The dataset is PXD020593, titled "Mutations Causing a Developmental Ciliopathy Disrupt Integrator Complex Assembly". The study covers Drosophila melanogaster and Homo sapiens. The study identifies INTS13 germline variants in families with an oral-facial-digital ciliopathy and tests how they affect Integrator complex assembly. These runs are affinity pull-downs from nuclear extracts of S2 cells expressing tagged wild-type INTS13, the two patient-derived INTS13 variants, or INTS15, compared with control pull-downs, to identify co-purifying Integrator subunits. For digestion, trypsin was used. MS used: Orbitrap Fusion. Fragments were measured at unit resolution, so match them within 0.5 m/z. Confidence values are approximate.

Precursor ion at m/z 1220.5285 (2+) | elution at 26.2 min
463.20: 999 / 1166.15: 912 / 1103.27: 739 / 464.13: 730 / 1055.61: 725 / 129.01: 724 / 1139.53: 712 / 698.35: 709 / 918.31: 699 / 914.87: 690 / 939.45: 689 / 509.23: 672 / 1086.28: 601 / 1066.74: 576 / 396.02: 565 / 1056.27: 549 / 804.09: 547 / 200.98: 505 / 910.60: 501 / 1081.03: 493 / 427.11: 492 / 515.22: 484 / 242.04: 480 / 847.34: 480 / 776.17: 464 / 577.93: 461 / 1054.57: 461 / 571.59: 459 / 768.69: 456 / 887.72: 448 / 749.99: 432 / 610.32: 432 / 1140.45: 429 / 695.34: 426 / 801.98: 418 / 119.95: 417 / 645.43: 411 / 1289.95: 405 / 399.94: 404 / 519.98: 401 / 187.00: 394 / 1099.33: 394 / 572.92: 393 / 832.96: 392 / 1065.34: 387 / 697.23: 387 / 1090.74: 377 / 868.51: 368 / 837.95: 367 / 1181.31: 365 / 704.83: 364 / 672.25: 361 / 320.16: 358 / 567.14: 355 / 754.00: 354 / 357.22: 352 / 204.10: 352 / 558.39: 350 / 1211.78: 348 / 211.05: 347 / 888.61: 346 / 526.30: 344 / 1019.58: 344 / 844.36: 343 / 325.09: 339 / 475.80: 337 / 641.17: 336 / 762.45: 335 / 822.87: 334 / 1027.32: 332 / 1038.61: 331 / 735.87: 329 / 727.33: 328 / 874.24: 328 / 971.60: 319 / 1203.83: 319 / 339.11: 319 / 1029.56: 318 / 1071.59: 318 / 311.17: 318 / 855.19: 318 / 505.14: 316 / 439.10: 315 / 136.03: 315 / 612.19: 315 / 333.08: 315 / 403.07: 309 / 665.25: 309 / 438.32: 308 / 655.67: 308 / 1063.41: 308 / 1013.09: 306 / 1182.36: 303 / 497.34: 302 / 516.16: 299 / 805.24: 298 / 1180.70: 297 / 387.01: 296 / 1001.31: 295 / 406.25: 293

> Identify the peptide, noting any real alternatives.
{"FDGFEAHNFSSDFGNASFGTTGK": "very strong, 99%"}

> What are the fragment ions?
y2 = 204.10 | b3 = 320.16 | y4 = 406.25 | y5 = 463.20 | y6 = 610.32 | y7 = 697.23 | b7 = 804.09 | b7 13C = 805.24 | b8 = 918.31 | y10 = 939.45 | b9 = 1065.34 | y11 = 1086.28 | p-H2O(2+) = 1211.78

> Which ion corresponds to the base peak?
For m/z 463.20, the assignment is y5: the last 5 residues (GTTGK), charge 1+.

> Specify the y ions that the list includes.
y2, y4, y5, y6, y7, y10 and y11.

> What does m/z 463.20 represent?
That's y5 at m/z 463.20, in other words the last 5 residues (GTTGK), charge 1+.

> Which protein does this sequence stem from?
Epidermal growth factor receptor pathway substrate clone 15, isoform A (Eps-15, Q9W111, Drosophila melanogaster), residues 1185 to 1207.